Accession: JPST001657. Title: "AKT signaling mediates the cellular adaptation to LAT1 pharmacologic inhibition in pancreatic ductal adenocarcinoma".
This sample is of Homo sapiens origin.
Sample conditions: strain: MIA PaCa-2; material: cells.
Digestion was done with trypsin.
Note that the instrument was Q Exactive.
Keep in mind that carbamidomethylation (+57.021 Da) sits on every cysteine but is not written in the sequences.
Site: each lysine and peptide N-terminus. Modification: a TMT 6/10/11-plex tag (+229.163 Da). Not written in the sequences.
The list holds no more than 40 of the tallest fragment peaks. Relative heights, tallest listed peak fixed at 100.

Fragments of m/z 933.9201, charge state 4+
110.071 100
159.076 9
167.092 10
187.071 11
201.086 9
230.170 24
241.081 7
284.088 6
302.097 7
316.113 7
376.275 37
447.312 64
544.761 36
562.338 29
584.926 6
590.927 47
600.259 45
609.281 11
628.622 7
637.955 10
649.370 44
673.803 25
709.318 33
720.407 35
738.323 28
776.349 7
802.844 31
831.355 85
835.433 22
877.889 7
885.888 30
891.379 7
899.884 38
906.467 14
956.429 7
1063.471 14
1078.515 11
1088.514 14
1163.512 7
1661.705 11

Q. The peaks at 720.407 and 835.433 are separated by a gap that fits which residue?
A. Observed 115.026, residue mass 115.027, matched to aspartate (D).

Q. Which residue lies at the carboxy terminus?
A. K, lysine.

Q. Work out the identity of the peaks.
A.
- y1, 376.275
- y2, 447.312
- y3, 562.338
- y4, 649.370
- y5, 720.407
- y6, 835.433
- y7, 906.467
- y9, 1078.515
- b8, 1088.514
- b8^2, 544.761
- b9^2, 609.281
- b10^2, 673.803
- b11^2, 738.323
- b12^2, 802.844
- b13, 1661.705
- b13^2, 831.355
- b14^2, 899.884
- b14^3, 600.259
- b15^2, 956.429
- b15^3, 637.955
- b17^2, 1063.471
- b17^3, 709.318
- b19^2, 1163.512
- b14-NH3^2, 891.379
- internal AS, 159.076
- internal GE, 187.071
- internal AE, 201.086
- internal EGD-H2O, 284.088
- internal EGD, 302.097
- internal EEG, 316.113
- H immonium, 110.071
- whole tag, 230.170

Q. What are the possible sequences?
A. {"SRGEQEGDEEEEGHIVDAEAEEGDADASDAK": "99%"}

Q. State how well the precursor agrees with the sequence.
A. Theoretical m/z 933.9213; mass error -1.3 ppm.